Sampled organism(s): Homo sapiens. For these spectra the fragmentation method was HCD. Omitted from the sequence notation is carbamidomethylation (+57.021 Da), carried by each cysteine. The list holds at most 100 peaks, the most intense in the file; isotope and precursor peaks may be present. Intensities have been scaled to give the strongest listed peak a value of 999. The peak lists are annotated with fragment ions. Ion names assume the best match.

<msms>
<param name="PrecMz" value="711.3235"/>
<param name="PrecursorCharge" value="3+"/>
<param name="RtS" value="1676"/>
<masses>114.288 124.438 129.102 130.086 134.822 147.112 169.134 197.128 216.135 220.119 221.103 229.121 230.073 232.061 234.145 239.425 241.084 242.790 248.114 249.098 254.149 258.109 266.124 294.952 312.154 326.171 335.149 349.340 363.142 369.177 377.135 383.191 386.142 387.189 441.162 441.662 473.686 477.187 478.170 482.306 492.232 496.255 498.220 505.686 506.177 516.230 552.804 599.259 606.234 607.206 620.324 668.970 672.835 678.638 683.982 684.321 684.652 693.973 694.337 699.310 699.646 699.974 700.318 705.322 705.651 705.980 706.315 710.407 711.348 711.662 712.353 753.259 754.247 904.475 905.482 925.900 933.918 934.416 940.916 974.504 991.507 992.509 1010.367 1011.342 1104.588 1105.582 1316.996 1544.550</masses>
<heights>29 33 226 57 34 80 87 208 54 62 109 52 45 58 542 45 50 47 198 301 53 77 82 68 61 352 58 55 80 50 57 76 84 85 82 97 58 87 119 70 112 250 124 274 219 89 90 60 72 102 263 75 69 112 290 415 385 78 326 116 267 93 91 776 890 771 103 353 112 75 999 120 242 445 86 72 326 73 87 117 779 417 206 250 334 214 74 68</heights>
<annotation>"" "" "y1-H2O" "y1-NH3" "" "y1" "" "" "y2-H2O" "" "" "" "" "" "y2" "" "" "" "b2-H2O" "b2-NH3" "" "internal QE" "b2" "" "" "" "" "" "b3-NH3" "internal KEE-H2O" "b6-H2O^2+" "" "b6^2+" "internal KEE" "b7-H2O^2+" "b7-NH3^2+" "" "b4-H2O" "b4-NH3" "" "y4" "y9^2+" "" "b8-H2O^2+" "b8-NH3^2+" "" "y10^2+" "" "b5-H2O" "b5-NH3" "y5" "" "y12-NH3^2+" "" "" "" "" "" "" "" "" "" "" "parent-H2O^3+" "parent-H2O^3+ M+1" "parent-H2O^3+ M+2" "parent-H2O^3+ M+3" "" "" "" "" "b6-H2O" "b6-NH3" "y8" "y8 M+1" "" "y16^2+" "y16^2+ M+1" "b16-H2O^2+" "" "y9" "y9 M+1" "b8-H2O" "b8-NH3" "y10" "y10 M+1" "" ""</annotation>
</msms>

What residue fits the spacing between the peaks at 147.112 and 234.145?
They sit 87.033 apart, and that matches serine (S) (residue mass 87.032).

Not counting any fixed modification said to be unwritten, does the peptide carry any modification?
Yes, it bears oxidation on M6.

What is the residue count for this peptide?
Peptide length = 18 residues.

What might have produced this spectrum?
QHNDEM[Oxidation]QELSGNIKEESK, probability 99%

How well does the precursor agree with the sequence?
The calculated m/z is 711.3235, so the error is 0.0 ppm.

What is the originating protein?
Coiled-coil domain-containing protein 102B (CCDC102B, Q68D86), residues 319 to 336.

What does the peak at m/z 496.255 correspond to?
That's y9^2+ at m/z 496.255, in other words the last 9 residues (SGNIKEESK), charge 2+.